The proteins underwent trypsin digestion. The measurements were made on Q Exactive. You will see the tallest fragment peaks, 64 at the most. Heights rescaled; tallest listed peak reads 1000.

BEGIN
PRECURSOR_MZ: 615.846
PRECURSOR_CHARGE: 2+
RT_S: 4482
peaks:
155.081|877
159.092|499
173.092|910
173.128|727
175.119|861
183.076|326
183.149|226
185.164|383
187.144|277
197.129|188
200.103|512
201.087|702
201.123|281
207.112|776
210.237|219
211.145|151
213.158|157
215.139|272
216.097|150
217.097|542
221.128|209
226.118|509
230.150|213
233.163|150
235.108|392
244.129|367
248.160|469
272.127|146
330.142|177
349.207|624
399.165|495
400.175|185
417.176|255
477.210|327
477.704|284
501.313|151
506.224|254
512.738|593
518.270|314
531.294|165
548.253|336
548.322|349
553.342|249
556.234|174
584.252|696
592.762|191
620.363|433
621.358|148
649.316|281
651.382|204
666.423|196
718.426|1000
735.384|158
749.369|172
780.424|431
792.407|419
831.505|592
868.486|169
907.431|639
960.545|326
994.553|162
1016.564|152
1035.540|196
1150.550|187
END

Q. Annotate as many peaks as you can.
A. 175.119 = y1, 548.322 = y4, 718.426 = y6, 831.505 = y7, 960.545 = y8, 200.103 = b3, 400.175 = b5, 780.424 = b9, 531.294 = y4-NH3

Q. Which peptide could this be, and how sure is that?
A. AGAAELGLPLYR
Confidence: 99%